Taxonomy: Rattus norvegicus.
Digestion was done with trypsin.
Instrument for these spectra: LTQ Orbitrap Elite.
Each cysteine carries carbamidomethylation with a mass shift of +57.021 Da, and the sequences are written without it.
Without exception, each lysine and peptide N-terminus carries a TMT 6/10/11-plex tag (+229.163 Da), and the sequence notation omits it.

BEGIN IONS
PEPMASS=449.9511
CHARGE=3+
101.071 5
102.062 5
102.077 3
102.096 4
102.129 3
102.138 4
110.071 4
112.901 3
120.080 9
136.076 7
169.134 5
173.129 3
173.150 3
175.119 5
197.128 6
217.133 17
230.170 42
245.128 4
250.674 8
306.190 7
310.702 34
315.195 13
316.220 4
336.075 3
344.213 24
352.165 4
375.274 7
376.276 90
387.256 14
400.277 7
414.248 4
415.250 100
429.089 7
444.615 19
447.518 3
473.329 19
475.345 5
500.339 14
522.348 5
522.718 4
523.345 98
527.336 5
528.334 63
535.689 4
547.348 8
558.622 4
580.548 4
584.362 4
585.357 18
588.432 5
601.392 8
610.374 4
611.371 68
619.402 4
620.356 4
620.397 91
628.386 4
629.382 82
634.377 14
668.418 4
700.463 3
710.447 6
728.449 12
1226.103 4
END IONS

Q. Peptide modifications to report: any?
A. No, none.

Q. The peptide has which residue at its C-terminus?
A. The residue is lysine (K).

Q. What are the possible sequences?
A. NAITVPFK [firm, 99%]

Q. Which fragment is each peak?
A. 376.276 -> y1 +K | 523.345 -> y2 +F | 620.397 -> y3 +P | 310.702 -> y3 2+ | 344.213 -> b1 +N | 415.250 -> b2 +A | 528.334 -> b3 +I | 629.382 -> b4 +T | 728.449 -> b5 +V | 611.371 -> b4-H2O | 316.220 -> a1 | 387.256 -> a2 | 500.339 -> a3 | 169.134 -> VP-CO internal | 197.128 -> VP internal | 217.133 -> PF-CO internal | 245.128 -> PF internal | 120.080 -> immonium F | 230.170 -> whole tag

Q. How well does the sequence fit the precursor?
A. theoretical_mz=449.9515; error=-1.0 ppm.